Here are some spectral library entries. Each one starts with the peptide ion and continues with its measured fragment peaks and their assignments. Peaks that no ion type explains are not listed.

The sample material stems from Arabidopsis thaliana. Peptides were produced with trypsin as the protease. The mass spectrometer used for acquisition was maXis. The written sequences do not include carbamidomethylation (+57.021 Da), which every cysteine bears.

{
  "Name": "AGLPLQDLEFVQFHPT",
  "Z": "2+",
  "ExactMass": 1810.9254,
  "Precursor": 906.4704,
  "moz": [339.202,354.176,424.292,452.288,454.228,501.246,567.313,580.345,611.293,629.302,696.357,728.373,777.387,785.898,842.443,875.439,1004.484,1117.565,1183.636,1232.593,1360.649,1473.738,1570.789],
  "ab": [172,63,78,108,112,68,82,94,60,257,106,153,98,999,60,226,213,167,100,299,180,96,93],
  "assignment": ["b4","y3","a5","b5","int PLQD","y4","int PLQDL","b6","y5-H2O","y5","int PLQDLE","y6","y13-NH3++","y13++","y14++","y7","y8","y9","b11","y10","y11","y12","y13"]
}
Assignment confidence: 0.99

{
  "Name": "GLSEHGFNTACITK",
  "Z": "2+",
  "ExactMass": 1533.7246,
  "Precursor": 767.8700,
  "moz": [248.161,506.251,521.275,574.779,581.264,693.359,694.810,739.353,759.362,807.394,954.466,1011.490,1014.469,1148.554,1174.499,1287.573],
  "ab": [237,188,343,535,264,167,200,169,392,334,170,999,226,225,195,315],
  "assignment": ["y2","y9++","y4","y10++","b6","y6","b13++","y13++","prec-NH3++","y7","y8","y9","b10","y10","b11","b12"]
}
Assignment confidence: 0.99